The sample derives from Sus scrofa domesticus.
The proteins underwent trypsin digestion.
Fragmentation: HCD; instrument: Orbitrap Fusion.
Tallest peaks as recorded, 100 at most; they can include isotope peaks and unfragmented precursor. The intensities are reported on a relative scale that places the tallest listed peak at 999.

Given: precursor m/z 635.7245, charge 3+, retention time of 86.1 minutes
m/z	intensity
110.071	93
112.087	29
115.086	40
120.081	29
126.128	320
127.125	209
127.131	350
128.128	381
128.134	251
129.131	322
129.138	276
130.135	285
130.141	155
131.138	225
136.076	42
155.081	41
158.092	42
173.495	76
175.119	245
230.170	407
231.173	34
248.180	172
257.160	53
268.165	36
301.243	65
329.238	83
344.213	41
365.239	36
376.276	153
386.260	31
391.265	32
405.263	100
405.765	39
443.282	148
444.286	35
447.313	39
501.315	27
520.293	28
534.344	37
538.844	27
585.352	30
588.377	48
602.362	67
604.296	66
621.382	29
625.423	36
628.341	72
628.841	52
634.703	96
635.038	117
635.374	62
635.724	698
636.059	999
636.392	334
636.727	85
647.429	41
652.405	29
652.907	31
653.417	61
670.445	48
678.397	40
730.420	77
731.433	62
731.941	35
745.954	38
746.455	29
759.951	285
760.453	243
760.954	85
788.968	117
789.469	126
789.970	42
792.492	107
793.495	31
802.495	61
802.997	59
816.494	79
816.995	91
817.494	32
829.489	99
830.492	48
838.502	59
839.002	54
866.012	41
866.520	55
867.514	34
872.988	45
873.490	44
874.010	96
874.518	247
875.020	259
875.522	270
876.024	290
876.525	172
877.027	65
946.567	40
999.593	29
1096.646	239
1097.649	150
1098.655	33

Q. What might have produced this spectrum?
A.
* [+229.1629]-VGGPLRPGIVQTGGIVR (confidence 99%)

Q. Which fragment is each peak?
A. 112.09 -> imm R-NH3 | 126.13 -> reporter ion | 127.13 -> reporter ion | 127.13 -> reporter ion | 128.13 -> reporter ion | 128.13 -> reporter ion | 129.13 -> reporter ion | 129.14 -> reporter ion | 130.14 -> reporter ion | 130.14 -> reporter ion | 131.14 -> reporter ion | 155.08 -> int. GP | 158.09 -> y1-NH3 | 175.12 -> y1 | 230.17 -> tag ion | 231.17 -> tag ion M+1 | 257.16 -> y2-NH3 | 268.17 -> int. GPL | 301.24 -> a1 | 329.24 -> b1 | 386.26 -> b2 | 405.26 -> b6²⁺ | 405.77 -> b6²⁺ M+1 | 443.28 -> b3 | 444.29 -> b3 M+1 | 501.32 -> y5 | 538.84 -> b9²⁺ | 588.38 -> b10²⁺ | 602.36 -> y6 | 625.42 -> a5 | 635.72 -> precursor³⁺ | 636.06 -> precursor³⁺ M+1 | 636.39 -> precursor³⁺ M+2 | 636.73 -> precursor³⁺ M+3 | 652.41 -> b11²⁺ | 652.91 -> b11²⁺ M+1 | 653.42 -> b5 | 730.42 -> y7 | 731.43 -> b13²⁺ | 731.94 -> b13²⁺ M+1 | 759.95 -> b14²⁺ | 760.45 -> b14²⁺ M+1 | 760.95 -> b14²⁺ M+2 | 788.97 -> y16²⁺ | 789.47 -> y16²⁺ M+1 | 789.97 -> y16²⁺ M+2 | 792.49 -> b6-NH3 | 793.50 -> b6-NH3 M+1 | 816.49 -> b15²⁺ | 817.00 -> b15²⁺ M+1 | 817.49 -> b15²⁺ M+2 | 829.49 -> y8 | 830.49 -> y8 M+1 | 946.57 -> b8-NH3 | 999.59 -> y10 | 1096.65 -> y11 | 1097.65 -> y11 M+1 | 1098.66 -> y11 M+2

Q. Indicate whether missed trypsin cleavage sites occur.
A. None present.

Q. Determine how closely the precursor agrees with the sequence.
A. Error -0.3 ppm vs. calculated m/z 635.7247.

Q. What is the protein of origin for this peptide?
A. Basement membrane-specific heparan sulfate proteoglycan core protein (A0A481BCW8), residues 3537 to 3553; number of other genes with the same peptide: 11.